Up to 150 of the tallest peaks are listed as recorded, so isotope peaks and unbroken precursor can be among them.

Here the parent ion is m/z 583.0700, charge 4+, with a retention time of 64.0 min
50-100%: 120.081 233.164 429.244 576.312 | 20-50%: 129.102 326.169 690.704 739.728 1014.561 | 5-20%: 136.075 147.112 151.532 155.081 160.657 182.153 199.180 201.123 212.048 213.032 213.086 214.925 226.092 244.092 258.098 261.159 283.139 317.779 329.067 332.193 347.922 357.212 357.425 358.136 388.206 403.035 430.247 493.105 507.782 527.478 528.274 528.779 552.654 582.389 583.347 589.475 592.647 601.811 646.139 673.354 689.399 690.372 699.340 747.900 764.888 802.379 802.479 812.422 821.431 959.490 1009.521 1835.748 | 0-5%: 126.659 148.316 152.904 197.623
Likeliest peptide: IFEANREVIKDPDLIFPGQK (confidence 0.90)
Elemental formula: C107H169N27O31
Monoisotopic mass: 2328.2478 Da
Error: +1.3 ppm
Share of listed intensity explained: 57%
Bond coverage: 9 of 19
Organism: Candidatus Thiodictyon
Order not shown by the fragments: I1-F2, E3-V8, I9-D11, P12-D13, G18-Q19
Assignments:
| m/z | ion |
|---|---|
| 120.081 | imm F |
| 129.102 | y1-H2O |
| 147.112 | y1 |
| 155.081 | internal PG |
| 213.086 | internal DP |
| 233.164 | a2 |
| 261.159 | b2 |
| 283.139 | internal PGQ |
| 326.169 | internal PDL |
| 332.193 | y3 |
| 357.212 | internal IKD |
| 429.244 | y4 |
| 430.247 | y4 isotope |
| 507.782 | y9 2+ |
| 528.274 | b9-NH3 2+ |
| 576.312 | y5 |
| 689.399 | y6 |
| 690.372 | y18 3+ |
| 802.479 | y7 |
| 812.422 | b14-NH3 2+ |
| 959.490 | b8 |
| 1014.561 | y9 |

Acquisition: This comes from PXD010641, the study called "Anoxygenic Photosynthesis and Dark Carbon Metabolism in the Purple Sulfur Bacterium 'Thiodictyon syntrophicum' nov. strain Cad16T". The material is from Candidatus Thiodictyon syntrophicum str. Cad16. Recorded for this sample: strain: Cad16T; genome: GCA_002813775.1; material: cells from in situ dialysis bag culture; medium: autotrophic Pfennig's medium II; setting: Lake Cadagno chemocline, in situ. Proteins were subjected to digestion with trypsin. Spectra were acquired by HCD fragmentation; the instrument was Q Exactive.